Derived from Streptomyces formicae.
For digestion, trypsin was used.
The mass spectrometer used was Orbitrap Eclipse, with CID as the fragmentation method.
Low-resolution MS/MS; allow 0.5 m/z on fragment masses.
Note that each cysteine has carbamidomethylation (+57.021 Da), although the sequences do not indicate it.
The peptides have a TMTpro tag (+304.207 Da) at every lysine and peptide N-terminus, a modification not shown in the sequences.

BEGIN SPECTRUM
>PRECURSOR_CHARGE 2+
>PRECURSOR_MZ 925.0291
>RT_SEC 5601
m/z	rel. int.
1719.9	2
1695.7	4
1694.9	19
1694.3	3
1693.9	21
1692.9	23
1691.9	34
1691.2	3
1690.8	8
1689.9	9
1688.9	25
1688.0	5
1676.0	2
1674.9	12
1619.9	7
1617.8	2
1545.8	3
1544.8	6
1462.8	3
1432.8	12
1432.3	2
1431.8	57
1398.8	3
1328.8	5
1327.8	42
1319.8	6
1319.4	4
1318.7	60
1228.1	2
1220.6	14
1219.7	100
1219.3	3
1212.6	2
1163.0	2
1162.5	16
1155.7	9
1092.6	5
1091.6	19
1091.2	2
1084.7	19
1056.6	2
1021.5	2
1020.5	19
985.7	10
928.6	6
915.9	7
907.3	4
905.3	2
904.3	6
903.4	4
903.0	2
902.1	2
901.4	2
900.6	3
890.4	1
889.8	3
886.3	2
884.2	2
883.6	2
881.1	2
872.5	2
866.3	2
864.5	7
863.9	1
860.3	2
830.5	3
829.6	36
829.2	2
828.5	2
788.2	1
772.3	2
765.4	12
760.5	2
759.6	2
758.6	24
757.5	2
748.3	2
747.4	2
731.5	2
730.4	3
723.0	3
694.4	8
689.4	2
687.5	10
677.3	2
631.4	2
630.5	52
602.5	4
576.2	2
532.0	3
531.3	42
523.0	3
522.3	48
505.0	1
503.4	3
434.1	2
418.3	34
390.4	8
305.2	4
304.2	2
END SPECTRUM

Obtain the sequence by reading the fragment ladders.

A neutral mass of 1848.044 Da follows from the precursor at m/z 925.0291 with charge 2+.

Stepping through the y ions from the C-terminus, beginning from water plus a proton (19.018):
y2 304.2: +285.2 = possibly E + R, or V + W
y4 522.3: +218.1 = possibly A + F, or A + M(+15.99), or M + S
y6 694.4: +172.1 = possibly A + T, or D + G
y7 765.4: +71.0 = A
y8 864.5: +99.1 = V
y? 1020.5: +156.0 = possibly R, or G + V
y? 1091.6: +71.1 = A
y? 1162.5: +70.9 = A
y? 1219.7: +57.2 = G
y? 1318.7: +99.0 = V
y? 1431.8: +113.1 = L/I
From the last y ion to the whole peptide (MH+): 417.3 = L/I with the terminal +304.21

b ions read from the N-terminal end; the starting point is a proton (1.007):
b1 418.3: +417.3 = L/I with the terminal +304.21
b2 531.3: +113.0 = L/I
b3 630.5: +99.2 = V
b4 687.5: +57.0 = G
b5 758.6: +71.1 = A
b6 829.6: +71.0 = A
b7 928.6: +99.0 = V
b8 985.7: +57.1 = G
b9 1084.7: +99.0 = V
b10 1155.7: +71.0 = A
b11 1212.6: +56.9 = G
b12 1327.8: +115.2 = D
b13 1398.8: +71.0 = A
b15 1674.9: +276.1 = possibly E + F, or E + M(+15.99), or L/I + Y
MH+ - H2O - last b ion: 156.1 = R

Joining the ladders at b 1398.8 and y 304.2: 147.1 = F
Joining the ladders at b 1674.9 and y 304.2: 129.0 = E

The spectrum matches LLVGAAVGVAGDAFER, whose calculated mass is 1848.043 Da. Caveat: nothing in these steps tells L from I.

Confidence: 0.99
Peak labels: 1219.7 = y13, 1318.7 = y14, 1431.8 = y15, 630.5 = b3, 522.3 = y4, 1327.8 = b12, 531.3 = b2, 829.6 = b6, 418.3 = b1, 758.6 = b5, 1020.5 = y10, 1084.7 = b9, 1091.6 = y11, 1162.5 = y12, 1220.6 = y13+i, 1674.9 = b15, 765.4 = y7, 985.7 = b8, 687.5 = b4, 1155.7 = b10, 390.4 = a1, 694.4 = y6, 864.5 = y8, 928.6 = b7, 904.3 = y9-17, 1328.8 = b12+i, 1092.6 = y11+i, 903.4 = y9-18, 602.5 = a3, 503.4 = a2, 900.6 = a7, 830.5 = b6+i, 1398.8 = b13, 1676.0 = b15+i, 1212.6 = b11, 677.3 = y6-17, 905.3 = y9-17+i, 304.2 = y2, 631.4 = b3+i, 759.6 = b5+i, 1021.5 = y10+i